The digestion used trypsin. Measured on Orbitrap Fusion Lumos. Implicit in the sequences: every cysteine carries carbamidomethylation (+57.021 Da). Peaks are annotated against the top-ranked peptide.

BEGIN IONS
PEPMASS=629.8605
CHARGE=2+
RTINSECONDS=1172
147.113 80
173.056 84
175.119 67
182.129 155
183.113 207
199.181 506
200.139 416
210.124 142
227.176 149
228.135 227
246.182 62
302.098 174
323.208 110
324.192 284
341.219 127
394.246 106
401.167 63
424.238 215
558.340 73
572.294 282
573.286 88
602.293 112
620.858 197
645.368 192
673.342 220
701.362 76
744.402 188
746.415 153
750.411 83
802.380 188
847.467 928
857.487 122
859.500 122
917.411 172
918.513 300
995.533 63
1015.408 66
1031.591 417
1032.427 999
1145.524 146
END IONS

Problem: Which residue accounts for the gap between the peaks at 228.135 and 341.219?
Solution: Here the gap is 113.084, a match for leucine or isoleucine (L/I) with its residue mass of 113.084.

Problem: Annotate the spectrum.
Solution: 147.11 = y1 +K | 246.18 = y2 +V | 750.41 = y7 | 847.47 = y8 +P | 424.24 = y8²⁺ | 918.51 = y9 +A | 1031.59 = y10 +L | 228.14 = b2 +QV | 341.22 = b3 +L | 210.12 = b2-H2O | 323.21 = b3-H2O | 324.19 = b3-NH3 | 394.25 = b4-H2O | 995.53 = b10-H2O | 200.14 = a2 | 620.86 = p-H2O²⁺ | 602.29 = internal-PNGSFV

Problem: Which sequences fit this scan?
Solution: QVLAPNGSFVVK - confident
Looks chimeric with: GDEVLTSGGLVGR (2+, m/z 630.33): 173.06 = b2 | 175.12 = y1 | 302.10 = b3 | 401.17 = b4 | 558.34 = y6 | 645.37 = y7 | 746.42 = y8 | 859.50 = y9